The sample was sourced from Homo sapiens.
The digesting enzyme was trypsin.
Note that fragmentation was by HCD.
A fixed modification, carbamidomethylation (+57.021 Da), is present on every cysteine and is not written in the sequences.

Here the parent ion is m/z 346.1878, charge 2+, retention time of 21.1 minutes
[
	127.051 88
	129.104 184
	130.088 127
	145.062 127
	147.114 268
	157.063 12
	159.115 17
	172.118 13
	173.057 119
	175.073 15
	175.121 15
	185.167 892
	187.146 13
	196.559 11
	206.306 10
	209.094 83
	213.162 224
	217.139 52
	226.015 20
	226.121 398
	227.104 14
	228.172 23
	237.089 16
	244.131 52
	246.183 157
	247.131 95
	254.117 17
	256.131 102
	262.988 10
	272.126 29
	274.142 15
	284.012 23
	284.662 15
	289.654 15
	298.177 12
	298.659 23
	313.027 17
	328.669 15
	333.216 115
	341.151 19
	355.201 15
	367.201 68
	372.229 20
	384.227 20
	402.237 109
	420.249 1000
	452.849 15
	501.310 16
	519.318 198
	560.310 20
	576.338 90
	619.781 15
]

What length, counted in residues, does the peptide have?
It has 7 residues.

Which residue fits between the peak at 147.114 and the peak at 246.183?
The observed gap, 99.069, agrees with the residue mass of valine (V), 99.068.

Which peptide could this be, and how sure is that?
DGVSSVK
Est. probability: 99%

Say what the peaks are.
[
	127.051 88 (n/a)
	129.104 184 (y1-H2O)
	130.088 127 (y1-NH3)
	145.062 127 (a2)
	147.114 268 (y1)
	157.063 12 (SS-H2O internal)
	159.115 17 (n/a)
	172.118 13 (n/a)
	173.057 119 (b2)
	175.073 15 (SS internal)
	175.121 15 (n/a)
	185.167 892 (n/a)
	187.146 13 (n/a)
	196.559 11 (n/a)
	206.306 10 (n/a)
	209.094 83 (n/a)
	213.162 224 (n/a)
	217.139 52 (n/a)
	226.015 20 (n/a)
	226.121 398 (n/a)
	227.104 14 (n/a)
	228.172 23 (y2-H2O)
	237.089 16 (n/a)
	244.131 52 (a3)
	246.183 157 (y2)
	247.131 95 (n/a)
	254.117 17 (b3-H2O)
	256.131 102 (VSS-H2O internal)
	262.988 10 (n/a)
	272.126 29 (b3)
	274.142 15 (VSS internal)
	284.012 23 (n/a)
	284.662 15 (n/a)
	289.654 15 (n/a)
	298.177 12 (n/a)
	298.659 23 (n/a)
	313.027 17 (n/a)
	328.669 15 (n/a)
	333.216 115 (y3)
	341.151 19 (b4-H2O)
	355.201 15 (n/a)
	367.201 68 (n/a)
	372.229 20 (n/a)
	384.227 20 (n/a)
	402.237 109 (y4-H2O)
	420.249 1000 (y4)
	452.849 15 (n/a)
	501.310 16 (y5-H2O)
	519.318 198 (y5)
	560.310 20 (n/a)
	576.338 90 (y6)
	619.781 15 (n/a)
]

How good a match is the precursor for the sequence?
The m/z calculates to 346.1847, so the error is +9.0 ppm.

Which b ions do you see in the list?
b2 and b3.